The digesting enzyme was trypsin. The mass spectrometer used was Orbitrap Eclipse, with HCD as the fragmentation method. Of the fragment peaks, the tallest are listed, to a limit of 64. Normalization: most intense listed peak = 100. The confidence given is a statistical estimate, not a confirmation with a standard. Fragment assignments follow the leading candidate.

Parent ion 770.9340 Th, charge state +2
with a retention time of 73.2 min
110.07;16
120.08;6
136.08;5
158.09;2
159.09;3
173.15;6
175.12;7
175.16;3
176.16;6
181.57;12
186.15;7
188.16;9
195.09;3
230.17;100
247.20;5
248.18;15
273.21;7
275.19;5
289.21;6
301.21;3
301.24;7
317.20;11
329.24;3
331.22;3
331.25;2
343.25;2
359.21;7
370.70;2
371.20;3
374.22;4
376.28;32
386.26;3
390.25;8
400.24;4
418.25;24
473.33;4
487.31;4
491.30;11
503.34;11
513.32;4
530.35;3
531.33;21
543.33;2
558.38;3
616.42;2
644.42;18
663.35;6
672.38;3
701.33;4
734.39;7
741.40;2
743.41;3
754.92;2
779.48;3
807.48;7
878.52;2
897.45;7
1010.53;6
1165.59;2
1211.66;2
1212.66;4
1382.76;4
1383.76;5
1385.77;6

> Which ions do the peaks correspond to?
| m/z | ion |
|---|---|
| 136.08 | imm Y |
| 230.17 | intact tag |
| 289.21 | a1 |
| 317.20 | b1 |
| 376.28 | y1 |
| 390.25 | a2 |
| 400.24 | b2-H2O |
| 418.25 | b2 |
| 491.30 | y2 |
| 503.34 | a3 |
| 513.32 | b3-H2O |
| 531.33 | b3 |
| 616.42 | a4 |
| 644.42 | b4 |
| 663.35 | y4 |
| 734.39 | y5 |
| 779.48 | a5 |
| 807.48 | b5 |
| 878.52 | b6 |
| 897.45 | y6 |
| 1010.53 | y7 |
| 1165.59 | b9 |

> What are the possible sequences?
{"[TMT6plex]-STILYAGN[Deamidated]DK[TMT6plex]": "95%"}

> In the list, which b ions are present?
b1, b2, b3, b4, b5, b6 and b9.